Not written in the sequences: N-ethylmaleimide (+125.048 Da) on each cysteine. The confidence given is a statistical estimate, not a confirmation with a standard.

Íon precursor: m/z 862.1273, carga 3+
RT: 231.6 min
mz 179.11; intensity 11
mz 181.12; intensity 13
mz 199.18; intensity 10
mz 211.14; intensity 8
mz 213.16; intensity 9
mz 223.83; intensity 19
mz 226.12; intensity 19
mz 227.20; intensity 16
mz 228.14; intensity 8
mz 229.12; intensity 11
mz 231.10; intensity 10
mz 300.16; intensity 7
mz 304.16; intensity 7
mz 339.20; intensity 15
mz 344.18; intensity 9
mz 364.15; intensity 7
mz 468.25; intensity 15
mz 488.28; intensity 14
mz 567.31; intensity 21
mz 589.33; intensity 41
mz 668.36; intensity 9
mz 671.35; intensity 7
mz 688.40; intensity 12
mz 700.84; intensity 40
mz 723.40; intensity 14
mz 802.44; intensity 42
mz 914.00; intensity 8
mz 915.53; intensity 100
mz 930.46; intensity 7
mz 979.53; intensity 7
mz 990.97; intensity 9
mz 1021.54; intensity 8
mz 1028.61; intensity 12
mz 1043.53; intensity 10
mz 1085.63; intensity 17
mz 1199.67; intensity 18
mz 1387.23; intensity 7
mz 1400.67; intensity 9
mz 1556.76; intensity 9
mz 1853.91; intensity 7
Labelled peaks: 304.16: y2 +ER, 488.28: y4 +AL, 589.33: y5 +T, 688.40: y6 +V, 802.44: y7 +N, 915.53: y8 +L, 1028.61: y9 +I, 1085.63: y10 +G, 1199.67: y11 +N, 723.40: b7, 1556.76: b15, 226.12: int(PQ), 228.14: int(LN), 229.12: int(EV), 300.16: int(IDA), 339.20: int(PQI), 364.15: int(TFD), 468.25: int(PQIE), 567.31: int(PQIEV), 668.36: int(PQIEVT)
ID: GVPQIEVTFDIDANGILNVTALER (0.90)
PTMs: none | Precursor mass error: +2.2 ppm | Cleavages seen: 10 of 23 | Protein match: Heat shock 70 kDa protein cognate 4 (Hsc70-4, P11147) | Residues: 470-493

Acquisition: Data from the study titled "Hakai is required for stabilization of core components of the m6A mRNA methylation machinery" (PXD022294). Species: Drosophila melanogaster. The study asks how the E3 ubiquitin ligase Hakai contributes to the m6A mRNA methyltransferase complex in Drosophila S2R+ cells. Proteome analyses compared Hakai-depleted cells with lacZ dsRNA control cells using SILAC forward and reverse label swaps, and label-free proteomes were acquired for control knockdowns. Sample conditions: strain: S2R+; material: cells; genotype: control knockdown (lacZ dsRNA). Proteins were subjected to digestion with trypsin. Tandem mass spectra were obtained on Q Exactive Plus by means of HCD fragmentation.